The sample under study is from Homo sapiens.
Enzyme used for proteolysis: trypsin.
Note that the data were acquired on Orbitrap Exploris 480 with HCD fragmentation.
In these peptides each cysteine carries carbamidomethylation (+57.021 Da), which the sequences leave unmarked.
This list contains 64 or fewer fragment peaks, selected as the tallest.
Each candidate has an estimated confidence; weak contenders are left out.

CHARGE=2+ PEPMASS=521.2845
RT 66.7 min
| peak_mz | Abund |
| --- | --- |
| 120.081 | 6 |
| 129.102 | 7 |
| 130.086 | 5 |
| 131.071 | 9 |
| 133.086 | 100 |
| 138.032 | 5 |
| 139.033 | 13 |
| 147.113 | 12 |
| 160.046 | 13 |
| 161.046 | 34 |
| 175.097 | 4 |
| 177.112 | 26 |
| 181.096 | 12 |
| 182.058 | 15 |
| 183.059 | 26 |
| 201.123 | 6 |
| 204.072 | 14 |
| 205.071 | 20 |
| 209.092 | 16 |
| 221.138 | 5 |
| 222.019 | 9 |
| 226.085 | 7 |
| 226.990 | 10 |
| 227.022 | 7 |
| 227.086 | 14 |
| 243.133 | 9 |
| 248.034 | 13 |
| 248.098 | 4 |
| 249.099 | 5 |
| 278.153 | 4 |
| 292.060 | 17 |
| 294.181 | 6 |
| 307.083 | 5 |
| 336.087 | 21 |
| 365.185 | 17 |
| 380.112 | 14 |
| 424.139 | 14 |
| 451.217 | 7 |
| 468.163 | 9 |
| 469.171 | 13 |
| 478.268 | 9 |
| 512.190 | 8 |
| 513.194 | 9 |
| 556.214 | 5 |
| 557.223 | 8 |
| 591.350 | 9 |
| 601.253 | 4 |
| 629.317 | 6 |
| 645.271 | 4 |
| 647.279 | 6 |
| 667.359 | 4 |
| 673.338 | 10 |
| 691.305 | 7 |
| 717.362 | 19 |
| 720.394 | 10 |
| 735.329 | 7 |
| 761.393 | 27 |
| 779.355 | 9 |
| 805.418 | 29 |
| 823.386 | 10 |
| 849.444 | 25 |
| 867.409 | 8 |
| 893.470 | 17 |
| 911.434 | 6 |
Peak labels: {"y1-H2O": 129.102, "y1-NH3": 130.086, "y1": 147.113, "a2": 181.096, "b2": 209.092, "y2": 278.153, "a3": 294.181, "y3": 365.185, "b4": 451.217, "y4": 478.268, "y5": 591.350, "y6": 720.394}
Suggested sequence: (-17.03)-QPIELLSMK, probable
Elemental formula: C47H80N10O14S; Monoisotopic mass: 1040.5576 Da; Backbone bonds with an ion: 7 of 8; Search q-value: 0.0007; Source protein: Pre-mRNA-splicing factor SPF27 (BCAS2, O75934); Location: 77-85; Taxon: Homo sapiens; Residues the ladder does not order: Q1-P2